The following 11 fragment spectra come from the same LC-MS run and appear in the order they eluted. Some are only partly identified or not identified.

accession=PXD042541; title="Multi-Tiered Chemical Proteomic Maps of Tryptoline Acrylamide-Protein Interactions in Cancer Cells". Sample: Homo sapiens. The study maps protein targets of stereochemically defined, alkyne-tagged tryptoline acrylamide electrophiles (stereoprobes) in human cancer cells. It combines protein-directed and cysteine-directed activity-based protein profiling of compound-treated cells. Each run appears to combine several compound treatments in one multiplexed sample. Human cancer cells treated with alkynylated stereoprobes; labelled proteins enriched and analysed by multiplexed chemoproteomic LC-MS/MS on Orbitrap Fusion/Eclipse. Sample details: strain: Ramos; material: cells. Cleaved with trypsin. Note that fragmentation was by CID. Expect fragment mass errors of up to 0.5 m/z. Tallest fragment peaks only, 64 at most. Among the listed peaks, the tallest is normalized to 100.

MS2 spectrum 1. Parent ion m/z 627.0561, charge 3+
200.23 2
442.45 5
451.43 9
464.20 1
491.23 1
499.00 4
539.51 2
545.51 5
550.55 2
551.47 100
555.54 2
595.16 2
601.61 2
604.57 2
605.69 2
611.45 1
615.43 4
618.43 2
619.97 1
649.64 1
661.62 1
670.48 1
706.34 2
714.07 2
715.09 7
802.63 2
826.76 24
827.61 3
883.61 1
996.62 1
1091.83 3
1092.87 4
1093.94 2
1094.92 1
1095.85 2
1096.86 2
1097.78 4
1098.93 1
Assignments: y9^3 = 551.47 | y9^2 = 826.76 | y1 = 451.43 | b10^2 = 715.09 | y4-17 = 1092.87 | y4-18 = 1091.83 | y4^2 = 555.54 | y4-17 iso1 = 1093.94
Peptide candidates:
- NIPQSTEILK[+304.2071]K[+304.2071]: secure
Elemental formula: C72[13C]14H149N17[15N]4O24 | Calculated mass: 1878.1435 Da

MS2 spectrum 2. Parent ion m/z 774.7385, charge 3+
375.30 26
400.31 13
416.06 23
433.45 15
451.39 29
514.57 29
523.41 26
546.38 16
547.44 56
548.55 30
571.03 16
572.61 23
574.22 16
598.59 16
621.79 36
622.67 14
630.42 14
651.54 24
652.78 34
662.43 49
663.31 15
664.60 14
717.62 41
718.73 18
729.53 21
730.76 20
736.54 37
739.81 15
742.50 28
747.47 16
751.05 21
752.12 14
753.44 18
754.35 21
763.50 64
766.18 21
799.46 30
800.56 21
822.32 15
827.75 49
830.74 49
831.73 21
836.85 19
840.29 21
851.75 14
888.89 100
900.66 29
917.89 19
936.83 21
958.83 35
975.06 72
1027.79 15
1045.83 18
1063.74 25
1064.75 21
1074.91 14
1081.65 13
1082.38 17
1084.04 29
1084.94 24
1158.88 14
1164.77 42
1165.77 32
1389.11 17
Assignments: b14^2 = 888.89 | y5 = 547.44 | y6 = 662.43 | b6 = 830.74 | y10 = 1164.77 | b5 = 717.62 | b10-18^2 = 621.79 | b7 = 958.83 | y10 iso1 = 1165.77 | y7 = 799.46 | y8 = 900.66 | y3 = 375.30 | y9 = 1063.74 | y9 iso1 = 1064.75 | b6 iso1 = 831.73 | b8 = 1045.83 | b5 iso1 = 718.73 | b2 = 546.38 | b1 = 433.45 | b13-18^2 = 822.32 | y6 iso1 = 663.31 | b8-18 = 1027.79 | b10^2 or y11-18^2 = 630.42 | b9 = 1158.88 | b18^2 = 1074.91
Peptide candidates:
- [+304.2071]-QIGGGIQSITYTHN[+0.9840]GDISR: secure
Elemental formula: C93[13C]7H161N27[15N]2O34 | Calculated mass: 2321.1936 Da

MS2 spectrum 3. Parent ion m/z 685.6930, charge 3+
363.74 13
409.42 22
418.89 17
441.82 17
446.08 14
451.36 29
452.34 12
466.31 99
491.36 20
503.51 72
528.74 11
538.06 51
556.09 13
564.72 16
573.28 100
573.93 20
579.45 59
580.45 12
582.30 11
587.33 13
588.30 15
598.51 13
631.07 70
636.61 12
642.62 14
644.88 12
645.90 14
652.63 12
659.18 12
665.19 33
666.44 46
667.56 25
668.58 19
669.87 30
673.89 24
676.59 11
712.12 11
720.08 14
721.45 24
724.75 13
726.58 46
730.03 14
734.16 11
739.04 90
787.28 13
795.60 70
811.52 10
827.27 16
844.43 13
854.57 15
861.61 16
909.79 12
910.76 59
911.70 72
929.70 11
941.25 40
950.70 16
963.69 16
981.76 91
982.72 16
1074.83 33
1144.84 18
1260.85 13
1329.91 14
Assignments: b7^2 or y10^2 = 573.28 | y4 = 466.31 | b6 = 981.76 | b10^2 = 739.04 | b2 = 503.51 | y8 = 911.70 | y11^2 = 631.07 | b4 or b11^2 = 795.60 | y5 = 579.45 | b5 = 910.76 | y9^2 = 538.06 | y6 = 726.58 | b3 = 666.44 | b14^2 = 941.25 | y9 = 1074.83 | b3 iso1 = 667.56 | y3 = 409.42 | b7 = 1144.84 | b6-18 = 963.69 | b6 iso1 = 982.72 | y7 = 854.57 | b10-18^2 = 730.03 | b9 = 1329.91 | y11 = 1260.85 | y5 iso1 = 580.45
Peptide candidates:
- [+304.2071]-VVYEN[+0.9840]AYGQFIGPHR: secure
Elemental formula: C89[13C]7H140N22[15N]2O26 | Calculated mass: 2054.0546 Da

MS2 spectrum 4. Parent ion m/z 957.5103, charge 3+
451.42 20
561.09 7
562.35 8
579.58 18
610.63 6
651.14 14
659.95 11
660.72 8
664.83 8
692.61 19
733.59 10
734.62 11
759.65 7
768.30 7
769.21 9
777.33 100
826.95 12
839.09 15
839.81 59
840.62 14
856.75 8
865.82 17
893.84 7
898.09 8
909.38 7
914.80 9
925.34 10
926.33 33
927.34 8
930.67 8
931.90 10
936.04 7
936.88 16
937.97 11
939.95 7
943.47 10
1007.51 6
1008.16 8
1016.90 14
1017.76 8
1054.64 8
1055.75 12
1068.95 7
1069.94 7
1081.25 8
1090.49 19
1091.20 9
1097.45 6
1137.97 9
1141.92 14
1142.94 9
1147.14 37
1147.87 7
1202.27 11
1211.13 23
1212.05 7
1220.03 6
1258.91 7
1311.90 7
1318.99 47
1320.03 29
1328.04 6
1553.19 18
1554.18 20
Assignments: y10^2 = 777.33 | y4 = 839.81 | b9 = 1318.99 | b9 iso1 = 1320.03 | y1 = 451.42 | y10 iso1 = 1554.18 | b16^2 = 1090.49 | y3 = 692.61 | y10 = 1553.19 | y2 = 579.58 | b12^2 = 865.82 | y4 iso1 = 840.62 | b9-18^2 = 651.14 | y7 = 1141.92 | b15^2 = 1016.90 | y11^2 = 826.95 | b9^2 = 659.95 | y7 iso1 = 1142.94 | b17-18^2 = 1137.97 | y8^2 = 664.83 | y6 = 1054.64 | b16-18^2 = 1081.25 | b12-18^2 = 856.75 | y10-18^2 = 768.30 | b13^2 = 909.38 | b4 = 759.65 | y8 = 1328.04 | b8^2 = 610.63 | b8 = 1220.03
Peptide candidates:
- TPQK[+304.2071]EESDVPQWSSQFLQK[+304.2071]: secure
Elemental formula: C116[13C]14H202N28[15N]4O40 | Calculated mass: 2869.5107 Da

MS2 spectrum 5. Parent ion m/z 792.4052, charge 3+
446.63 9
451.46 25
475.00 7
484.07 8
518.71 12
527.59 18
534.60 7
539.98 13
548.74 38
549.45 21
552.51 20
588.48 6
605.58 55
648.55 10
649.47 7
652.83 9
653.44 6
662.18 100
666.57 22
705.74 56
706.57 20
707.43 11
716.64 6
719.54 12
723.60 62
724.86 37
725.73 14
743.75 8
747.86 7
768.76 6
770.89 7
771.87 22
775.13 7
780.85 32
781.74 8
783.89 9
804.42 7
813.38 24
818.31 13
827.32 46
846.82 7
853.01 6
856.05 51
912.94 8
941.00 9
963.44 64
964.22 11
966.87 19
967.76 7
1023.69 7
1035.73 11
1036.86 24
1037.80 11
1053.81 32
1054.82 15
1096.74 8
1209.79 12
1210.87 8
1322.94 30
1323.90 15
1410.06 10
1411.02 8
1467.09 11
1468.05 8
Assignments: -
Peptide candidates: no reliable match

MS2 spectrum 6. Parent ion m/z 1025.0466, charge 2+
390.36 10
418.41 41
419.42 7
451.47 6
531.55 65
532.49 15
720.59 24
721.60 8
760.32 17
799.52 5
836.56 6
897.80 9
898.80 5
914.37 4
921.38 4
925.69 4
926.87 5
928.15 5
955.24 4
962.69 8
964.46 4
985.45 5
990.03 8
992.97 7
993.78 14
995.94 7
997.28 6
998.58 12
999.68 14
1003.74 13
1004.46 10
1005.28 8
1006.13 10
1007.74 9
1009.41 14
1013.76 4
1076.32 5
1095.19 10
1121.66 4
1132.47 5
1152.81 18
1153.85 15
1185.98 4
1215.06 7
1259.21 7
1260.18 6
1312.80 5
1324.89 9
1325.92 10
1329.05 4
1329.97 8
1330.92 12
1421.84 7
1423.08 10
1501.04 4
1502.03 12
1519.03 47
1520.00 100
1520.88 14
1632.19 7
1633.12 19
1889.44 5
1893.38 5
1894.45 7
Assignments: b2 = 531.55 | y14 = 1519.03 | b1 = 418.41 | y6 = 720.59 | y10 = 1152.81 | y14^2 = 760.32 | y10 iso1 = 1153.85 | b2 iso1 = 532.49 | a12 or y14-17 = 1502.03 | b7 = 998.58 | a1 = 390.36 | b6 = 897.80 | y12 = 1324.89 | y6 iso1 = 721.60 | b10 = 1329.97 | b1 iso1 = 419.42 | b9 = 1215.06 | y13 = 1421.84 | b6 iso1 = 898.80 | b10-17 = 1312.80 | y14-18 = 1501.04 | y8 = 964.46
Peptide candidates:
- [+304.2071]-LLPPGDTSEDSLFTPR: secure
Elemental formula: C85[13C]7H146N20[15N]2O30 | Calculated mass: 2048.0751 Da

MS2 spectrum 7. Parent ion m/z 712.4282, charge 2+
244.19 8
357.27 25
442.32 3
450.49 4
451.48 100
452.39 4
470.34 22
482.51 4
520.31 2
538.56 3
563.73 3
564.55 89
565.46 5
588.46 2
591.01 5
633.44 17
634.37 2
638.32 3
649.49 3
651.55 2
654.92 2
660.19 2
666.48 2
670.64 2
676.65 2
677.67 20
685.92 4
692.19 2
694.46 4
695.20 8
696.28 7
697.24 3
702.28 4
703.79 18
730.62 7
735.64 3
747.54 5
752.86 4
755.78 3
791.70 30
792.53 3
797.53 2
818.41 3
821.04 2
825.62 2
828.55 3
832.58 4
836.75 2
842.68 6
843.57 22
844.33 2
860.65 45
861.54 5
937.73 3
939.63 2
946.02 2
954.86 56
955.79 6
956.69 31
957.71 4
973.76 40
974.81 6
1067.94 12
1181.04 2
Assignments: y1 = 451.48 | y2 = 564.55 | y5 = 954.86 | b7 = 860.65 | b8 = 973.76 | b8-17 = 956.69 | y4 = 791.70 | b3 = 357.27 | b7-17 = 843.57 | b4 = 470.34 | y3 = 677.67 | parent-18^2 = 703.79 | b5 = 633.44 | y6 = 1067.94 | b2 = 244.19 | b8 iso1 = 974.81 | b7-18 = 842.68 | y7^2 = 591.01 | b7 iso1 = 861.54 | y2 iso1 = 565.46 | b6 = 747.54 | a7 = 832.58 | b8-17 iso1 = 957.71 | y5-17 = 937.73 | y4 iso1 = 792.53 | b5 iso1 = 634.37 | y7 = 1181.04
Peptide candidates:
- DQLIYNLLK[+304.2071]: secure
Elemental formula: C60[13C]7H111N13[15N]2O18 | Calculated mass: 1422.8407 Da

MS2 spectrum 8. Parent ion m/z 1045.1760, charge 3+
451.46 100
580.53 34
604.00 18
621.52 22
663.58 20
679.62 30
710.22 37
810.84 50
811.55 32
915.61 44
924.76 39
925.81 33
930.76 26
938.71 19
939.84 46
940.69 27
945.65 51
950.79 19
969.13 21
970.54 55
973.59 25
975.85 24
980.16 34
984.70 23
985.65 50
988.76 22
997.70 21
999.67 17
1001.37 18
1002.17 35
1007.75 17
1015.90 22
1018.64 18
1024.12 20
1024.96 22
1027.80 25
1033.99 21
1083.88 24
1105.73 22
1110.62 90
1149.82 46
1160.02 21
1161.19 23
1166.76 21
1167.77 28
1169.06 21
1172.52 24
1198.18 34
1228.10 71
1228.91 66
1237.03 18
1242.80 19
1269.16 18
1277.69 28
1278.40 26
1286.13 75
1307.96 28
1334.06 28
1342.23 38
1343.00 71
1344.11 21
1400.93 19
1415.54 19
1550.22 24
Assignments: y1 = 451.46 | b20^2 = 1228.10 | b15-18^2 = 915.61 | b15^2 = 924.76 | b22^2 = 1342.23 | y2 = 580.53 | y3 = 679.62 | b21^2 = 1277.69 | y15^2 = 984.70 | b8 = 1166.76 | b6 = 938.71 | y6-17 = 1007.75
Peptide candidates:
- [+304.2071]-IMQSSSEVGYDAM[+15.9949]AGDFVN[+0.9840]MVEK[+304.2071]: uncertain
- [+304.2071]-IMQ[+0.9840]SSSEVGYDAM[+15.9949]AGDFVNMVEK[+304.2071]: outside chance
- [+304.2071]-IM[+15.9949]Q[+0.9840]SSSEVGYDAMAGDFVNMVEK[+304.2071]: outside chance

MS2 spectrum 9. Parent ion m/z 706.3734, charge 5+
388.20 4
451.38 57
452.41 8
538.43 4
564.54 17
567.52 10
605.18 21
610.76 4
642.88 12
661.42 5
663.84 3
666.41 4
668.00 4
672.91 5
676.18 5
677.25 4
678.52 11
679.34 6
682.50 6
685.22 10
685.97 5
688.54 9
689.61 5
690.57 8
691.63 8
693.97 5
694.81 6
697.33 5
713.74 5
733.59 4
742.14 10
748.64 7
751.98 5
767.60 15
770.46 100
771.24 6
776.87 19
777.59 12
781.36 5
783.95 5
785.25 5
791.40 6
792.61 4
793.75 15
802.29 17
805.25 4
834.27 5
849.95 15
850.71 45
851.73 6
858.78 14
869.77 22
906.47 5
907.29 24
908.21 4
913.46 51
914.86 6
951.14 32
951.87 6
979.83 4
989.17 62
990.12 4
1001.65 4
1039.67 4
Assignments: y17^3 = 770.46 | y1 = 451.38 | b21^3 = 913.46 | b12^2 = 850.71 | b22^3 = 951.14 | b13^2 = 907.29 | b20^3 = 869.77 | b11^2 = 776.87 | y11^2 = 802.29 | y2 = 564.54 | y12^2 = 858.78 | y3 = 678.52 | y1 iso1 = 452.41 | y3 iso1 = 679.34
Peptide candidates:
- [+304.2071]-GRQEDAEEYLGFILN[+0.9840]GLHEEMLNLK[+304.2071]: uncertain
- [+304.2071]-GRQEDAEEYLGFILNGLHEEMLN[+0.9840]LK[+304.2071]: outside chance

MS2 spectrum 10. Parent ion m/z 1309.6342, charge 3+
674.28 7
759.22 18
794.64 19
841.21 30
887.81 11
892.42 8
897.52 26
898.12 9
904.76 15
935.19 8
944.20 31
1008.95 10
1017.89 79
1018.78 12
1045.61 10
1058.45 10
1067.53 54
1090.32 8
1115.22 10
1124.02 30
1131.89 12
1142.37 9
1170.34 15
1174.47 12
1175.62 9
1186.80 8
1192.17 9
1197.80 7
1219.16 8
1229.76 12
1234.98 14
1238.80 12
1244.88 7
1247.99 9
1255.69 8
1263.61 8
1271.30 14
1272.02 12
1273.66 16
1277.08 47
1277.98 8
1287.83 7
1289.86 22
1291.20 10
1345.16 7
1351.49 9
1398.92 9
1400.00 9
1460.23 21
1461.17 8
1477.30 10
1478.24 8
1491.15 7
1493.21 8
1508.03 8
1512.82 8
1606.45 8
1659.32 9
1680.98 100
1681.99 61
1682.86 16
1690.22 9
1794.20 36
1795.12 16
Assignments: y15 = 1680.98 | b7 = 1017.89 | y15 iso1 = 1681.99 | b19^2 = 1067.53 | y16 = 1794.20 | y15^2 = 841.21 | y16 iso1 = 1795.12 | b6 = 904.76 | y21^2 = 1170.34 | y11 = 1238.80 | b7 iso1 = 1018.78 | b6-17 = 887.81 | y7 = 892.42 | y13 = 1512.82
Peptide candidates:
- [+304.2071]-DQTAALLN[+0.9840]SAGLGAADLFVLPANC[+57.0215]GSSDGC[+57.0215]EELER: uncertain
- [+304.2071]-DQTAALLNSAGLGAADLFVLPAN[+0.9840]C[+57.0215]GSSDGC[+57.0215]EELER: outside chance
- [+304.2071]-DQTAALLNSAGLGAADLFVLPANC[+57.0215]GSSDGC[+57.0215]EELER picked at isotope +1: outside chance
- [+304.2071]-DQ[+0.9840]TAALLNSAGLGAADLFVLPANC[+57.0215]GSSDGC[+57.0215]EELER: outside chance

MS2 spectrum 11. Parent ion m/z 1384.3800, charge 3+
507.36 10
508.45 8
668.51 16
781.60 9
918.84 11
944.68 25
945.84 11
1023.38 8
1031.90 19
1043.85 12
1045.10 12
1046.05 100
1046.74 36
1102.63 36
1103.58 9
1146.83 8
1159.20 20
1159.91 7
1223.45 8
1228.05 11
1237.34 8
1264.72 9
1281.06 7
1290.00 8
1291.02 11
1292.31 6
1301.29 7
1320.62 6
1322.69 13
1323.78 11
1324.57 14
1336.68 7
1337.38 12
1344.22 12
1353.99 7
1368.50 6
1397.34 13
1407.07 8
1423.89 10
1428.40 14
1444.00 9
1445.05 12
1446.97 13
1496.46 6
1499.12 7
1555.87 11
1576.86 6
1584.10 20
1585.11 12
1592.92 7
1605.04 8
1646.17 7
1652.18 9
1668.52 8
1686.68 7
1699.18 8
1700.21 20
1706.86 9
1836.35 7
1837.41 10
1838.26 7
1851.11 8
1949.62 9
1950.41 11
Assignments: y5 = 944.68 | y11 = 1584.10 | b19^2 = 1031.90 | y3 = 668.51 | y6 = 1043.85 | y11 iso1 = 1585.11 | b17^2 = 918.84 | y5 iso1 = 945.84 | y4 = 781.60 | b11 = 1290.00 | b33^2 = 1851.11 | y12 = 1699.18 | b10-17 = 1159.91 | y9-18 = 1353.99 | b14 = 1592.92
Peptide candidates:
- HLEEPLSLQELDTSSGVLLPFFDPDTNIVYLC[+57.0215]GK[+304.2071]: probable
Elemental formula: C182[13C]7H293N41[15N]2O59S | Calculated mass: 4150.1145 Da